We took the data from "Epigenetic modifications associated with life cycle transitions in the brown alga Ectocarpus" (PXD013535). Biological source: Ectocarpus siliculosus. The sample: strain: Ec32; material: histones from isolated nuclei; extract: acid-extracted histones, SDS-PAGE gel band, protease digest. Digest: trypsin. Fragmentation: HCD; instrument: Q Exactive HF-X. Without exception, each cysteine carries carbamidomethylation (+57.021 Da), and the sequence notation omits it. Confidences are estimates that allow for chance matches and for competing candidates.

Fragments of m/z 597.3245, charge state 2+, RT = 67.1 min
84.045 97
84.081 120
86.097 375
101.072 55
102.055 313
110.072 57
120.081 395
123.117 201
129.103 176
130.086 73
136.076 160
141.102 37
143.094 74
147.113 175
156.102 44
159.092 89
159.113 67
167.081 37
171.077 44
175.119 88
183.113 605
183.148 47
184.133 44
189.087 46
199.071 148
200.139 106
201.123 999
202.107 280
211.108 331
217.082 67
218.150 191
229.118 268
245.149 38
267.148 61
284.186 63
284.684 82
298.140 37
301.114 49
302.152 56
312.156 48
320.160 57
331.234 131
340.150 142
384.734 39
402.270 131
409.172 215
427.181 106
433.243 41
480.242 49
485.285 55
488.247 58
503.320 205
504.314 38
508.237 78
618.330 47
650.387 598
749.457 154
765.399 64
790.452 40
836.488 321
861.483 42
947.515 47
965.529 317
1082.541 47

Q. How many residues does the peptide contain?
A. 11 residues in total.

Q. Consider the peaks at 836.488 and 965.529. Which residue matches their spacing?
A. Observed 129.041, residue mass 129.043, matched to glutamate (E).

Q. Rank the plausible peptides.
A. EVESVFTALAK
Probability correct: 99%

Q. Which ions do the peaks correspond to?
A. Imm-E-H2O at 84.05, Imm-K-NH3 at 84.08, Imm-L/I at 86.10, a1 at 102.06, Imm-F at 120.08, y1-H2O at 129.10, y1-NH3 at 130.09, y1 at 147.11, internal ES-CO at 189.09, internal ES-H2O at 199.07, y2-H2O at 200.14, a2 at 201.12, b2-H2O at 211.11, internal ES at 217.08, y2 at 218.15, b2 at 229.12, internal FTA-H2O at 302.15, internal FTA at 320.16, y3 at 331.23, b3-H2O at 340.15, y4 at 402.27, b4-H2O at 427.18, internal FTAL at 433.24, y5 at 503.32, y6 at 650.39, y7 at 749.46, y8 at 836.49, y9-H2O at 947.52, y9 at 965.53

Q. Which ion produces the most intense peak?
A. The peak at m/z 201.123 is a2: the first 2 residues (EV), charge 1+, minus CO.

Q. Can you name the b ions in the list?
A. b2.

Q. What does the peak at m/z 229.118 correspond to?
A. The ion at m/z 229.118 is b2, corresponding to the first 2 residues (EV), charge 1+.

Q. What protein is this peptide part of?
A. Uncharacterized protein (Esi_0161_0022, D7FLT4), residues 11 to 21.